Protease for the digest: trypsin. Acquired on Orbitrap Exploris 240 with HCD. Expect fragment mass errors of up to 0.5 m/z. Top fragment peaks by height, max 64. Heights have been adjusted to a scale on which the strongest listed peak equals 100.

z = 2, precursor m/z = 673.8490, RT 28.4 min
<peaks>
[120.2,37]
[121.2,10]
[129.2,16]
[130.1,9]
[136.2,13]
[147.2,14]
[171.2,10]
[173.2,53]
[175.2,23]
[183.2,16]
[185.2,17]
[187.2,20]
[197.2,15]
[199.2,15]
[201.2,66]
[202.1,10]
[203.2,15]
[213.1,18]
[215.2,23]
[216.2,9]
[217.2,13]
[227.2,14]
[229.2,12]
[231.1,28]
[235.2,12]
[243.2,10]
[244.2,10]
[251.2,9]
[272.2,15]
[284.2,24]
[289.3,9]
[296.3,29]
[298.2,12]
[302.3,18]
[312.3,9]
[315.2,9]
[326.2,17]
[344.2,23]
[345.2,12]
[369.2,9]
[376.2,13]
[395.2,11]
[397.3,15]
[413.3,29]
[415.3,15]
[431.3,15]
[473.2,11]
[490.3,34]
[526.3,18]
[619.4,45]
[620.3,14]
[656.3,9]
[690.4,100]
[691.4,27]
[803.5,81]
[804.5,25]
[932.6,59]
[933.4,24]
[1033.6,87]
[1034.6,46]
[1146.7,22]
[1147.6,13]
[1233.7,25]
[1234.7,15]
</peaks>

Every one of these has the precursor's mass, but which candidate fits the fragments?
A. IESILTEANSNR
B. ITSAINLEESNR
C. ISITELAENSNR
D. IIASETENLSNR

Answer: C (ISITELAENSNR). Series b and y, matched ions: 8 for A, 7 for B, 14 for C and 6 for D.

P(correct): 0.99
Interpreted peaks:
173.2 → a2
175.2 → y1
183.2 → b2-H2O
201.2 → b2
272.2 → y2-NH3
289.3 → y2
296.3 → b3-H2O
376.2 → y3
397.3 → b4-H2O
415.3 → b4
490.3 → y4
526.3 → b5-H2O
619.4 → y5
620.3 → y5 isotope
690.4 → y6
691.4 → y6 isotope
803.5 → y7
804.5 → y7 isotope
932.6 → y8
933.4 → y8 isotope
1033.6 → y9
1034.6 → y9 isotope
1146.7 → y10
1147.6 → y10 isotope
1233.7 → y11
1234.7 → y11 isotope